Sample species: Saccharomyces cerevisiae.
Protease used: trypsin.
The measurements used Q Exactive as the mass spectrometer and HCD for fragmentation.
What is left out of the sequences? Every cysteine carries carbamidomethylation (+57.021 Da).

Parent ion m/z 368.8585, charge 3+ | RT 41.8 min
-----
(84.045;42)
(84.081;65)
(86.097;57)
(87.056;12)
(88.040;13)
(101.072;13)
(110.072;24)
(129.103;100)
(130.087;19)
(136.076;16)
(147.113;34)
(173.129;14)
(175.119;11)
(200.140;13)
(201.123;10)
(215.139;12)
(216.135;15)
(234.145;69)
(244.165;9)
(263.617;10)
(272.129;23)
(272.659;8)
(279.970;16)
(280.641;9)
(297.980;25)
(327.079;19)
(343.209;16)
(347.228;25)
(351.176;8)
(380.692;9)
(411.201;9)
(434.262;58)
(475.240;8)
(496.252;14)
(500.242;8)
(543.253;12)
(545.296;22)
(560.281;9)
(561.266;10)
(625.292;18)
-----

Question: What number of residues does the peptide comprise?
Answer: 10 residues.

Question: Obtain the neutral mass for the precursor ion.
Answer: Result 1103.554 Da; calc: (m/z − 1.00728) × 3.

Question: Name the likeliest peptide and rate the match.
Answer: {"AKNNDQSLSK": "99%"}

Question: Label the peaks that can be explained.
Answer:
84.05  immonium Q-NH3
84.08  immonium K-NH3
86.10  immonium L/I
87.06  immonium N
88.04  immonium D
101.07  immonium Q
129.10  y1-H2O
130.09  y1-NH3
147.11  y1
173.13  internal-SL-CO
200.14  b2
201.12  internal-SL
216.14  y2-H2O
234.15  y2
263.62  b5-NH3²⁺
272.13  b5²⁺
272.66  y5-H2O²⁺
347.23  y3
411.20  b4-NH3
434.26  y4
543.25  b5
545.30  y5-NH3

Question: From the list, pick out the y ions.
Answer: y1, y2, y3 and y4.

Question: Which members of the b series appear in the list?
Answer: b2 and b5.